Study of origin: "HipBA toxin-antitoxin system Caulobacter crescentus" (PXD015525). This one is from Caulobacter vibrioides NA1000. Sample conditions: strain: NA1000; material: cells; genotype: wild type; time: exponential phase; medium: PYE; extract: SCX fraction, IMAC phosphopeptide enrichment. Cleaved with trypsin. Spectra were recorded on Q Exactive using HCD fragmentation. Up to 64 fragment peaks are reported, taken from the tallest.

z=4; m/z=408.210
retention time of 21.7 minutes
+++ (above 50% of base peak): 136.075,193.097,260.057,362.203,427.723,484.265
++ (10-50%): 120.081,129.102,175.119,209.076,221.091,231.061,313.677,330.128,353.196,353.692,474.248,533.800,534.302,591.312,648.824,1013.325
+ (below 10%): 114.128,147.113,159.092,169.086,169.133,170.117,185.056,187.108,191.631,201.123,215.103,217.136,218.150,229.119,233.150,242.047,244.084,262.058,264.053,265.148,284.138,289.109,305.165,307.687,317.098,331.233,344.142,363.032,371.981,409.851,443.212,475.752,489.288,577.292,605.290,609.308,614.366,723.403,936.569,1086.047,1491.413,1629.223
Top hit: GYIDDVIMPHGTRR (prob. 0.99)
PTMs: none | Elemental formula: C70H112N22O21S | Matched intensity: 67% | Bonds covered: 10 of 13 | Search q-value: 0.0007 | Source protein: Propionyl-CoA carboxylase beta chain (CCNA_02054, A0A0H3CB02) | Observed mass: 1628.811 Da | Residues the ladder does not order: G1-Y2, G11-R13
Assignments: 175.12 is y1; 489.29 is y4; 313.68 is y5^2; 723.40 is y6; 362.20 is y6^2; 427.72 is y7^2; 484.27 is y8^2; 533.80 is y9^2; 591.31 is y10^2; 648.82 is y11^2; 221.09 is b2; 305.17 is y5-NH3^2; 353.20 is y6-H2O^2; 353.69 is y6-NH3^2; 475.75 is y8-NH3^2; 193.10 is a2; 187.11 is int DV-CO; 201.12 is int ID-CO; 215.10 is int DV; 229.12 is int ID; 231.06 is int DD; 330.13 is int DDV; 344.14 is int IDD; 443.21 is int IDDV; 136.08 is immonium Y; 534.30 is y9^2 iso1